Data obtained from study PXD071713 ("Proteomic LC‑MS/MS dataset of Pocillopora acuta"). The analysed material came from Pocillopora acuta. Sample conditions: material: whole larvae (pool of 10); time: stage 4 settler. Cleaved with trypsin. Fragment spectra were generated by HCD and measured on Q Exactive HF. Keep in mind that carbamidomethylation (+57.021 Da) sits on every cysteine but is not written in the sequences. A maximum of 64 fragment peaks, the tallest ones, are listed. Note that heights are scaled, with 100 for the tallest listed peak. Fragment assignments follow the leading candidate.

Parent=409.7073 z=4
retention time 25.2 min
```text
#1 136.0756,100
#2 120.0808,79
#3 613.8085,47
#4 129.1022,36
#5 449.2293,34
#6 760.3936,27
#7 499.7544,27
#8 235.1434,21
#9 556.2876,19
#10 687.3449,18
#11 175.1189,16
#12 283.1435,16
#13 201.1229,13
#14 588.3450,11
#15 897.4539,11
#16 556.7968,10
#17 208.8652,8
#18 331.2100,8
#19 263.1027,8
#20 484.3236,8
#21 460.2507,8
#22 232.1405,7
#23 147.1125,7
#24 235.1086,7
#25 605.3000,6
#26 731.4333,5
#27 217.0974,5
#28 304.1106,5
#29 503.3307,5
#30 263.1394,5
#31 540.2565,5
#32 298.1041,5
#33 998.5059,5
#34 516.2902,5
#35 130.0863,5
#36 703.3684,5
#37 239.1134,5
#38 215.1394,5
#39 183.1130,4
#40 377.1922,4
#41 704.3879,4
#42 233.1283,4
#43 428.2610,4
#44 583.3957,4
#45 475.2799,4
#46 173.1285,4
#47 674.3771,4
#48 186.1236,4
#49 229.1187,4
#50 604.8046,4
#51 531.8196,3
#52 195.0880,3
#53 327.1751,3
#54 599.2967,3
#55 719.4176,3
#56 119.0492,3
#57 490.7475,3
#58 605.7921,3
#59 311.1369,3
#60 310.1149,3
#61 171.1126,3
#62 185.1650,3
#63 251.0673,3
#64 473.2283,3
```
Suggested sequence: no reliable match
Observed mass: 1634.800 Da